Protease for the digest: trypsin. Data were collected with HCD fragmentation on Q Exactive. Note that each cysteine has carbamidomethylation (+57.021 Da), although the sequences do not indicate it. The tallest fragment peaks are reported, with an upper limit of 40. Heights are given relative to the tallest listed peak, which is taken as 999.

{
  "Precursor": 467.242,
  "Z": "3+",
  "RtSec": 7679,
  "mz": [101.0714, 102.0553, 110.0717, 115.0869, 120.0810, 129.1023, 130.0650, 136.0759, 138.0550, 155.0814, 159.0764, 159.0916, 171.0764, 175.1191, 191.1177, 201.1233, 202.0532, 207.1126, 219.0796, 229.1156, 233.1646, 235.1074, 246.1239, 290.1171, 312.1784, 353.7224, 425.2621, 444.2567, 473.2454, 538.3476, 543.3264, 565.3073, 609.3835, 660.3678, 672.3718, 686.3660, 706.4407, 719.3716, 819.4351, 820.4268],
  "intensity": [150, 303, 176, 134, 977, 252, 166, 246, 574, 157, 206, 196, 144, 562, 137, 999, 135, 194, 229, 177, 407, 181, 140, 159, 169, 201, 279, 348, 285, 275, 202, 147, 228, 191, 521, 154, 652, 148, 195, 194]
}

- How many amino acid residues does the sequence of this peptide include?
  12 residues.

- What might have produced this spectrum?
  AM(ox)AFQEPALLHR [secure, 99%]

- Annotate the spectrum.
  m/z 175.1191: y1
m/z 312.1784: y2
m/z 425.2621: y3
m/z 538.3476: y4
m/z 609.3835: y5
m/z 706.4407: y6
m/z 353.7224: y6(2+)
m/z 219.0796: b2
m/z 290.1171: b3
m/z 155.0814: b2-CH4SO
m/z 101.0714: imm Q
m/z 102.0553: imm E
m/z 110.0717: imm H
m/z 120.0810: imm F

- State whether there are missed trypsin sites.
  There are none.

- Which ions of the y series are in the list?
  y1, y2, y3, y4, y5 and y6.

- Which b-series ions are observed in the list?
  b2 and b3.